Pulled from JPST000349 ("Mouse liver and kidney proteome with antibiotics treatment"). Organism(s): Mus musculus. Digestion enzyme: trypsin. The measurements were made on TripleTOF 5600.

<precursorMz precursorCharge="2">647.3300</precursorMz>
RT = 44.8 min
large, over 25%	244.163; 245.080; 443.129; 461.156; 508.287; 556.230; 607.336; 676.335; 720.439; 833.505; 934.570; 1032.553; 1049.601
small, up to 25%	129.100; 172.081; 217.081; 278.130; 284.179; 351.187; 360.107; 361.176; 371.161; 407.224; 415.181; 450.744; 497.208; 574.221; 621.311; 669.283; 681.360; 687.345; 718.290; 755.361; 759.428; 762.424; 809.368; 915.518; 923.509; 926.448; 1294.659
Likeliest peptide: DEDTIIVTYPK, probability 99%
Modified residues: none | Elemental formula: C58H92N12O21 | Monoisotopic mass: 1292.6500 Da | Mass error: -3.5 ppm | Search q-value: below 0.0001 | Protein: Sulfotransferase 2A8 (Sult2a8, Q8BGL3) | Organism: Mus musculus
Interpreted peaks: y2+ (244.163), y3+ (407.224), y4+ (508.287), y5+ (607.336), y6+ (720.439), y7+ (833.505), y8+ (934.570), y9+ (1049.601), b2+ (245.080), b3+ (360.107), b4+ (461.156), y9-NH3+ (1032.553), b5-H2O+ (556.230), a2+ (217.081)